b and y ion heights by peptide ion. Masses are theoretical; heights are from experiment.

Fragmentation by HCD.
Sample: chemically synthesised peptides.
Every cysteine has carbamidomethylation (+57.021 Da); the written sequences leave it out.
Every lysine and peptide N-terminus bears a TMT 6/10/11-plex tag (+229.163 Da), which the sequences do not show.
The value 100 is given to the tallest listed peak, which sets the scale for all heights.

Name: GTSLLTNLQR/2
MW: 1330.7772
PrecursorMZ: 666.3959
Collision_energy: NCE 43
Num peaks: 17
175.119 100 y1+
287.192 21 b1+
303.178 14 y2+
388.239 21 b2+
416.262 12 y3+
475.271 56 b3+
530.305 8 y4+
588.355 96 b4+
631.352 10 y5+
701.440 41 b5+
744.436 7 y6+
802.487 18 b6+
857.520 4 y7+
916.530 22 b7+
944.552 6 y8+
1029.614 3 b8+
1045.600 3 y9+

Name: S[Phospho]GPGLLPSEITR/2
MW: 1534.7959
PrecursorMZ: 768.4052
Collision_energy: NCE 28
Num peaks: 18
175.119 49 y1+
276.167 12 y2+
389.251 33 y3+
397.169 89 b1+
454.190 15 b2+
518.293 3 y4+
605.325 4 y5+
608.264 9 b4+
702.378 100 y6+
721.348 30 b5+
815.462 33 y7+
834.432 49 b6+
928.546 7 y8+
985.568 4 y9+
1082.620 28 y10+
1139.642 54 y11+
1147.560 6 b9+
1260.644 4 b10+

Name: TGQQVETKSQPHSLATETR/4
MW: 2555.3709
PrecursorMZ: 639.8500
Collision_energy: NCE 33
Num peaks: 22
175.119 7 y1+
276.167 64 y2+
457.738 7 y8++
506.257 50 y4+
516.298 14 b3+
577.294 29 y5+
593.997 50 b12+++
623.007 43 b13+++
644.357 36 b4+
660.702 14 b14+++
665.890 14 b8++
684.381 14 b15+++
690.378 29 y6+
709.406 14 b9++
743.425 7 b5+
761.078 29 b17+++
773.435 100 b10++
777.410 64 y7+
842.963 7 y13++
907.484 7 y14++
914.469 7 y8+
1011.522 21 y9+

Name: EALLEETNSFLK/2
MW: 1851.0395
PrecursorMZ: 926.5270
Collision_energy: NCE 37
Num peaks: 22
359.213 76 b1+
376.276 88 y1+
430.250 97 b2+
489.360 41 y2+
543.334 100 b3+
636.428 21 y3+
656.418 52 b4+
723.460 21 y4+
785.461 42 b5+
837.503 16 y5+
914.503 27 b6+
938.551 21 y6+
1015.551 11 b7+
1067.593 17 y7+
1129.594 10 b8+
1196.636 19 y8+
1216.626 10 b9+
1309.720 15 y9+
1363.694 6 b10+
1422.804 7 y10+
1476.778 6 b11+
1493.841 8 y11+

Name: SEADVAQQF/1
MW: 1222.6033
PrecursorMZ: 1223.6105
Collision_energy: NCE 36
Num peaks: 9
166.086 1 y1+
317.202 6 b1+
446.245 14 b2+
517.282 8 b3+
632.309 100 b4+
731.377 23 b5+
802.414 19 b6+
930.473 8 b7+
1058.532 1 b8+

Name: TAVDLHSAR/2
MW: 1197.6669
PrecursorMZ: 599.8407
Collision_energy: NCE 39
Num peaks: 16
175.119 46 y1+
246.156 6 y2+
331.218 19 b1+
333.188 7 y3+
402.255 16 b2+
433.750 16 b6++
470.247 6 y4+
477.266 12 b7++
501.323 9 b3+
583.331 96 y5+
616.350 100 b4+
698.358 6 y6+
729.434 38 b5+
797.426 8 y7+
866.493 4 b6+
868.464 15 y8+

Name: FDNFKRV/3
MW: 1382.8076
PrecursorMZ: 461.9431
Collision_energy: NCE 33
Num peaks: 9
118.086 2 y1+
274.187 2 y2+
377.239 6 b1+
389.760 2 y4++
446.782 100 y5++
492.266 63 b2+
504.295 5 y6++
555.821 24 b5++
606.308 16 b3+

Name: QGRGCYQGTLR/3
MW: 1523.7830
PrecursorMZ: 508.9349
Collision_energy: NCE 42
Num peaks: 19
175.119 100 y1+
286.179 12 b3++
288.203 11 y2+
314.690 12 b4++
358.229 11 b1+
389.251 4 y3+
394.705 10 b5++
415.250 13 b2+
446.272 49 y4+
476.237 22 b6++
540.266 30 b7++
568.777 32 b8++
574.331 29 y5+
584.288 8 y10++
619.301 27 b9++
675.843 14 b10++
737.394 21 y6+
897.425 7 y7+
954.446 17 y8+

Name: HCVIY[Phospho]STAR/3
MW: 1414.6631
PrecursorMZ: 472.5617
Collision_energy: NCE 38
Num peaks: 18
175.119 51 y1+
184.118 14 b1++
246.156 17 y2+
264.134 76 b2++
313.668 17 b3++
347.204 12 y3+
367.229 99 b1+
370.210 3 b4++
395.678 9 y6++
434.236 54 y4+
445.213 11 y7++
491.725 3 b5++
527.260 88 b2+
626.328 42 b3+
677.265 100 y5+
739.412 4 b4+
790.349 61 y6+
889.418 7 y7+

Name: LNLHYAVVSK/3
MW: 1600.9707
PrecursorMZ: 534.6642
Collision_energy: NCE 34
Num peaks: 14
343.254 2 b1+
354.224 100 b4++
376.276 15 y1+
435.755 67 b5++
457.297 12 b2+
463.308 59 y2+
471.274 90 b6++
520.808 25 b7++
562.376 62 y3+
570.381 61 b3+
661.445 38 y4+
707.440 23 b4+
732.482 43 y5+
895.545 15 y6+

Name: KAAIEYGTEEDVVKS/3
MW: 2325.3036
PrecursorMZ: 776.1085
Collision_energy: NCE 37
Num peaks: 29
294.218 10 b1++
329.736 25 b2++
365.255 88 b3++
421.797 42 b4++
463.308 55 y2+
486.318 100 b5++
562.376 37 y3+
567.850 21 b6++
587.428 13 b1+
596.361 25 b7++
646.884 11 b8++
658.465 10 b2+
661.445 22 y4+
711.406 8 b9++
729.502 16 b3+
775.927 7 b10++
776.472 24 y5+
833.440 22 b11++
834.930 1 y13++
842.586 9 b4+
882.975 2 b12++
905.514 9 y6+
971.629 14 b5+
1034.557 6 y7+
1134.692 3 b6+
1135.604 3 y8+
1191.714 3 b7+
1192.626 6 y9+
1355.689 3 y10+

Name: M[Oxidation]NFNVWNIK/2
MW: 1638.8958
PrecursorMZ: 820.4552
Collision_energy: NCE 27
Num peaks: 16
376.276 100 y1+
377.206 27 b1+
489.360 30 y2+
491.249 9 b2+
603.403 45 y3+
638.317 15 b3+
752.360 10 b4+
789.482 92 y4+
851.428 39 b5+
888.550 18 y5+
1002.593 20 y6+
1037.508 14 b6+
1149.662 14 y7+
1151.551 13 b7+
1263.705 19 y8+
1264.635 23 b8+